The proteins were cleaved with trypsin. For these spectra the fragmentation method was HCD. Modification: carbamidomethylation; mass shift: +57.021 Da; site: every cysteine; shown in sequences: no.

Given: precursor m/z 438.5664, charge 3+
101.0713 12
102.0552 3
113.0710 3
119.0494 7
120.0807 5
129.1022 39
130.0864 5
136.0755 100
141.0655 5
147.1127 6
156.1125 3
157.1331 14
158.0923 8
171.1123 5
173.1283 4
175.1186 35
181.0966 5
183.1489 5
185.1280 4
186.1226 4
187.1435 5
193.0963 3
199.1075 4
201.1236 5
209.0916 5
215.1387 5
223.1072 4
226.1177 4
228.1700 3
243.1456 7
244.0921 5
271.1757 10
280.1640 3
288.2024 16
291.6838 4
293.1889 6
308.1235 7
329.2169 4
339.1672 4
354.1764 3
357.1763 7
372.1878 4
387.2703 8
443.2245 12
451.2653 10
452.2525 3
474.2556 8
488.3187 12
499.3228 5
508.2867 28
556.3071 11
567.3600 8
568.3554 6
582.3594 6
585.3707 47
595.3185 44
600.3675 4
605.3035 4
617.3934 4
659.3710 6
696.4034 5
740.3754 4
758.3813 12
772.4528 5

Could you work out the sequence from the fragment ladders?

The precursor's neutral mass is 1312.677 Da, given m/z 438.5664 and charge 3+.

y series from the C-terminal end, starting value H2O + H+ (19.018):
y1 175.1186: +156.1008 = R
y2 288.2024: +113.0838 = L/I
y3 451.2653: +163.0629 = Y
y4 508.2867: +57.0214 = G
y5 595.3185: +87.0318 = S
y6 758.3813: +163.0628 = Y
The whole peptide (MH+) lies 555.30 above the last y ion, matching a gap of unknown composition

The b ions, taken from the N-terminus, build up from a proton (1.007):
b2 243.1456: +242.1383 = tentatively E + L/I, or K + N, order unknown
b3 372.1878: +129.0422 = E
b4 443.2245: +71.0367 = A
b5 556.3071: +113.0826 = L/I

Partial sequence: <gap 242.1383>EALYSGYLR. L = Leu or Ile.

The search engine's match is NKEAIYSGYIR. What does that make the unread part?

The gap of 242.1383 is NK, calculated 242.138.
Calculated mass 1312.678 Da; observed 1312.677 Da.

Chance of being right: 0.99
Explained peaks: 136.0755: immonium Y, 595.3185: y5, 175.1186: y1, 508.2867: y4, 288.2024: y2, 157.1331: AI-CO internal, 443.2245: b4, 758.3813: y6, 556.3071: b5, 451.2653: y3, 271.1757: y2-NH3, 158.0923: y1-NH3, 308.1235: YSG internal, 243.1456: b2, 185.1280: AI internal, 740.3754: y6-H2O, 372.1878: b3, 226.1177: b2-NH3, 102.0552: immonium E, 113.0710: b2-H2O 2+, 354.1764: b3-H2O
Apparently also in the isolation window: KVTLGTQPTVLR (3+, m/z 438.27): 228.1700: b2, 329.2169: b3, 387.2703: y3, 488.3187: y4, 499.3228: b5, 585.3707: y5, 600.3675: b6